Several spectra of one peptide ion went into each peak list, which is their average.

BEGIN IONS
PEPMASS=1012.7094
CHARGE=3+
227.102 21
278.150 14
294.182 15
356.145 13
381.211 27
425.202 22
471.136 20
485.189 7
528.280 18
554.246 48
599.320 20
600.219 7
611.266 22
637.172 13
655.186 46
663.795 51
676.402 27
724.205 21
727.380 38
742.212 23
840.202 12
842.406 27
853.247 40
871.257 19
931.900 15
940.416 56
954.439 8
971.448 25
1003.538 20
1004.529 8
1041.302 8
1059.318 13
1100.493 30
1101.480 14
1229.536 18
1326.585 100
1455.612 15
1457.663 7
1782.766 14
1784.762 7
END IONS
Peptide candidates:
1) Q[-17.0265]DEDS[+79.9663]DSEMGPPTEEPEEEDGAAFSFK [0.85]
2) Q[-17.0265]DEDSDS[+79.9663]EMGPPTEEPEEEDGAAFSFK [0.15]
The site of the modification is ambiguous.
Molecular formula: C123H175N28O58PS | Cleavages seen: 15 of 26 | Protein: Matrix-remodeling-associated protein 7 (Mxra7, Q9CZH7) | Protein's organism: Mus musculus
Peaks accounted for (top candidate): 294.182 (y2), 381.211 (y3), 528.280 (y4), 599.320 (y5), 727.380 (y7), 842.406 (y8), 971.448 (y9), 1100.493 (y10), 1229.536 (y11), 1326.585 (y12), 663.795 (y12++), 1455.612 (y13), 1782.766 (y16), 940.416 (y17++), 471.136 (b4), 840.202 (b7), 931.900 (y17-NH3++), 655.186 (b6-H3PO4), 742.212 (b7-H3PO4), 871.257 (b8-H3PO4), 1059.318 (b10-H3PO4), 227.102 (internal EP), 356.145 (internal EEP), 425.202 (internal PPTE), 485.189 (internal EEPE), 554.246 (internal PPTEE), 600.219 (internal PEEED), 1101.480 (y10 iso1)

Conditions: This one is from Mus musculus. Precursor fragmentation: HCD.